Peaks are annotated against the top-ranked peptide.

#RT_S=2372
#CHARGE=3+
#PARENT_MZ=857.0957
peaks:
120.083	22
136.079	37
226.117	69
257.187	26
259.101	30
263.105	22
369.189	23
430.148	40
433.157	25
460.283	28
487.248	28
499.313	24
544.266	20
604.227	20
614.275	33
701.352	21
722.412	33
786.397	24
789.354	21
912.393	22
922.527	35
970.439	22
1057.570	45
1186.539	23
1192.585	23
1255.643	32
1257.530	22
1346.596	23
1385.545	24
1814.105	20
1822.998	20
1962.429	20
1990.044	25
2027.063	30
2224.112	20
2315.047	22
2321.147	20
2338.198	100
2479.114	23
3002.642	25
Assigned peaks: y4 460.283; y6 722.412; y8 922.527; y11 1255.643; y17 2027.063; y18²⁺ 1057.570; y19-H2O 2224.112; y20-H2O 2321.147; F immonium 120.083
Leading candidate: DDPQSSWDRVKDFATVYVEAIK
How sure: strong, 90%
PTMs: none; Formula: C115H173N29O38; Monoisotopic mass: 2568.2496 Da; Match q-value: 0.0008; From protein: Apolipoprotein A-I (APOA1, P15497); Position in protein: 25-46

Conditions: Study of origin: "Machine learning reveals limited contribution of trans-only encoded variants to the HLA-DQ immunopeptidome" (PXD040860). Sample origin: Homo sapiens. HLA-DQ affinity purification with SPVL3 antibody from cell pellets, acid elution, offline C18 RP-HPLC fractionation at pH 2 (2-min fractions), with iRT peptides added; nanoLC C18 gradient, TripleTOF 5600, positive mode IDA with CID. Sample conditions: run type: fraction series; strain: IHW09093; material: HLA-homozygous B lymphoblastoid cells; medium: RPMI with 15% fetal bovine serum and sodium pyruvate; extract: HLA-DQ-bound peptides (SPVL3 antibody affinity eluate); fraction: RP-HPLC fraction 26. Sample preparation did not include digestion with a protease. Source instrument: TripleTOF 5600.